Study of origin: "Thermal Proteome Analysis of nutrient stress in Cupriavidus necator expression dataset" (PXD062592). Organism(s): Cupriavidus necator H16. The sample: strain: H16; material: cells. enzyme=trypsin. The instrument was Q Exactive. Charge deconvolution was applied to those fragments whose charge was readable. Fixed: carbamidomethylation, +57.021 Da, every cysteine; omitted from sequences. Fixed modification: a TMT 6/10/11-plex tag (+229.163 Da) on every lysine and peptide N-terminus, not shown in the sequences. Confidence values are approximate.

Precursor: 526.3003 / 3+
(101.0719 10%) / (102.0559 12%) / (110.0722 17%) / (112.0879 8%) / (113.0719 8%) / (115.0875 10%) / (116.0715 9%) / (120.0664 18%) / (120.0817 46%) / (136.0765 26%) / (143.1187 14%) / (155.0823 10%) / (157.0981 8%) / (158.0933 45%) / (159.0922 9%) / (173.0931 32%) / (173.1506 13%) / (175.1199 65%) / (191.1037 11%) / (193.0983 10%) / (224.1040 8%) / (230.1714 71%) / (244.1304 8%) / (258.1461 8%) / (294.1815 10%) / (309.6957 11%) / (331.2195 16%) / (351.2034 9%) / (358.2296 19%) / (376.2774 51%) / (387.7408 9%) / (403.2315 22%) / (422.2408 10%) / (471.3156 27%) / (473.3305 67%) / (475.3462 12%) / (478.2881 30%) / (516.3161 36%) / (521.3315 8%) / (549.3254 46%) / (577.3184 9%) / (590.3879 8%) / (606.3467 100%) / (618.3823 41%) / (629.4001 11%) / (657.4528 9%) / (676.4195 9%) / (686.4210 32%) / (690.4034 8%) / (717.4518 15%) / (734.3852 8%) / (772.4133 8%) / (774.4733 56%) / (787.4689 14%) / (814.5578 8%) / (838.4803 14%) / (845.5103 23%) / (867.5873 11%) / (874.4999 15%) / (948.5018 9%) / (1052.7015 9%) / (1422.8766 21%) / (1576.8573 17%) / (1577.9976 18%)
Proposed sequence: TFAGPSTGIIVER
Estimated confidence: firm, 99%
Not ruled out: none in contention
Modifications: only the fixed ones
Elemental formula: C68[13C]4H118N17[15N]O21
Monoisotopic mass: 1575.8823 Da
Precursor error: -2.1 ppm
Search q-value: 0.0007
Residues the ladder does not order: V11-E12
Assigned peaks: 102.0559 [imm. E], 112.0879 [imm. R-NH3], 120.0817 [imm. F], 158.0933 [y1-NH3], 175.1199 [y1], 230.1714 [whole tag], 331.2195 [b1], 403.2315 [y3], 478.2881 [b2], 516.3161 [y4], 521.3315 [a3], 549.3254 [b3], 606.3467 [b4], 629.4001 [y5], 686.4210 [y6], 787.4689 [y7], 874.4999 [y8], 948.5018 [b8]